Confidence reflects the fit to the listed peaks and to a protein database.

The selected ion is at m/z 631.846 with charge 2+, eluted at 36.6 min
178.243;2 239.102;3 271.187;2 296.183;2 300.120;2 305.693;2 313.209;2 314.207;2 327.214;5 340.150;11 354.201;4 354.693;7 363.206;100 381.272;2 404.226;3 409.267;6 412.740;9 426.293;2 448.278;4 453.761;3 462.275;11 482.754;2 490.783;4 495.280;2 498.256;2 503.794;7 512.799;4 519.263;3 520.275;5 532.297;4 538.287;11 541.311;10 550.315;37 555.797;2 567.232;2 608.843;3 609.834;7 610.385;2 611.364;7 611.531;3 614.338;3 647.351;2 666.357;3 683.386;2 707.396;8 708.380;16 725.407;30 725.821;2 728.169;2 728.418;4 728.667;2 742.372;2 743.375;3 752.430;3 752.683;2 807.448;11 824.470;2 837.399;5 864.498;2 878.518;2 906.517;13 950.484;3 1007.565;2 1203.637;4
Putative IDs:
- RRLPSDVVTGY (prob. 99%)
Chemical formula: C55H91N17O17; Calculated mass: 1261.6779 Da; Share of listed intensity explained: 69%; From protein: INO80 complex subunit C (INO80C, Q6PI98); Position in protein: 171-181; Measured neutral mass: 1261.677 Da; Residues whose order the peaks leave open: P4-S5
Peak annotations: 239.10 [y2], 296.18 [b2-NH3], 300.12 [int PSD], 305.69 [b5(2+)], 313.21 [b2], 340.15 [y3], 354.20 [b6-H2O(2+)], 354.69 [b6-NH3(2+)], 363.21 [b6(2+)], 404.23 [b7-NH3(2+)], 409.27 [b3-NH3], 412.74 [b7(2+)], 426.29 [b3], 453.76 [b8-NH3(2+)], 462.28 [b8(2+)], 498.26 [int PSDVV], 503.79 [b9-H2O(2+)], 512.80 [b9(2+)], 520.28 [y5-H2O], 538.29 [y5], 541.31 [b10(2+)], 707.40 [b6-H2O], 708.38 [b6-NH3], 725.41 [b6], 807.45 [b7-NH3], 824.47 [b7], 837.40 [y8], 906.52 [b8-NH3], 950.48 [y9], 1007.57 [b9-NH3]

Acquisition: Source species: Homo sapiens. Sample conditions: material: CD34-enriched hematopoietic progenitor cells from mobilized blood; clinical group: benign (no hematological malignancy); extract: HLA class I peptides (W6/32 immunoaffinity); method: nano-LC-MS/MS, Orbitrap Fusion Lumos, CID, positive. Digestion protocol: none (no protease). Fragmentation mode: CID.